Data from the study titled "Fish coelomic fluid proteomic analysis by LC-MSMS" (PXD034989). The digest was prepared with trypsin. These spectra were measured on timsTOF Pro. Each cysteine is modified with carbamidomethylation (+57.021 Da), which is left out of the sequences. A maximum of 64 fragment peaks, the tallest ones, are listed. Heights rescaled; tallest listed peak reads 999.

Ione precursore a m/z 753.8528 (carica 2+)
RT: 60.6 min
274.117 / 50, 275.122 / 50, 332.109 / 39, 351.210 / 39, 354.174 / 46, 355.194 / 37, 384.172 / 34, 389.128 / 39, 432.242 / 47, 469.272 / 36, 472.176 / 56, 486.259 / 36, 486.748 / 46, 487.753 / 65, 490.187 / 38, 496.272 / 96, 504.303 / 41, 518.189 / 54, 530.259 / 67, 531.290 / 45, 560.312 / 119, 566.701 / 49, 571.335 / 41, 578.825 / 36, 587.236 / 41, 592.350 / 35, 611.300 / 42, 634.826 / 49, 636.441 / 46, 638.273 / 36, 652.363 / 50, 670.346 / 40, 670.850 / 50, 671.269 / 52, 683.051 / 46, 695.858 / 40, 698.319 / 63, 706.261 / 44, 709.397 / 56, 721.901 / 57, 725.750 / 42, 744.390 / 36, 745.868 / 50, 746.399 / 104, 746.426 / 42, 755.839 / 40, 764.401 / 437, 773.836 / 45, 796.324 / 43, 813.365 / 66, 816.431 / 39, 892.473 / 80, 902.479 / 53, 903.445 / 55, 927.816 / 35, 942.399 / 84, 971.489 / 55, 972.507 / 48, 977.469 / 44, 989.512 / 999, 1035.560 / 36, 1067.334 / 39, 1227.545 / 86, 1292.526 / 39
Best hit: ESDWPQGFGQLSR - probable, 90%
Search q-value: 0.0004; Neutral mass: 1505.691 Da
Fragment ions:
y9 989.512
y7 764.401
y5 560.312
y7-18 746.399
b11-18 1227.545
y8 892.473
y9-18 971.489
b4 518.189
y9-17 972.507
y9-17^2 486.748
b3 332.109
y4-17 486.259